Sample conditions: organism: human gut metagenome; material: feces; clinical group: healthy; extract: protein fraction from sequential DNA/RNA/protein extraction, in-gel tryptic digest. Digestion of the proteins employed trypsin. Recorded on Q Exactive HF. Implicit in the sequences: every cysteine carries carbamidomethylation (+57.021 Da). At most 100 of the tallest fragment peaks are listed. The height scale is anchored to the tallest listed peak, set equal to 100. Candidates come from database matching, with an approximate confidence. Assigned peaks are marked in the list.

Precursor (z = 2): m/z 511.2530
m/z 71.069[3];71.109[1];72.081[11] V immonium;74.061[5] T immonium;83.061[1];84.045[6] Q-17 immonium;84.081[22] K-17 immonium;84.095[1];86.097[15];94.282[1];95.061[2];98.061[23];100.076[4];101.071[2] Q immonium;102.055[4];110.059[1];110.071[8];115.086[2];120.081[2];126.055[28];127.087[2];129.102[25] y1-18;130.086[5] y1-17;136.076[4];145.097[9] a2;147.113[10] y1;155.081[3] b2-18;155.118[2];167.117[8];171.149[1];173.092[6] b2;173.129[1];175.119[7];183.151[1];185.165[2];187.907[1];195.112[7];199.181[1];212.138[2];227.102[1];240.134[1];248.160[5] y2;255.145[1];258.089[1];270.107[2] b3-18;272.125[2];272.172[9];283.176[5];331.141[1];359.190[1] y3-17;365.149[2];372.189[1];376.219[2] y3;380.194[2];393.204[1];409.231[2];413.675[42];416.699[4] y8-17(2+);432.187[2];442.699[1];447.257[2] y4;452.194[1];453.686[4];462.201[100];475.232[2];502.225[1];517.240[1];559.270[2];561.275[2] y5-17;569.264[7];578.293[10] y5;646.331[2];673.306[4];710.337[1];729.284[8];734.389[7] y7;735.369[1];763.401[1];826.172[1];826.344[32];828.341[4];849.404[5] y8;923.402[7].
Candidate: ATDGVMAQTK (0.98)
Modified residues: none
Molecular formula: C41H72N12O16S
Observed mass: 1020.491 Da
Termini: one end was not made by the enzyme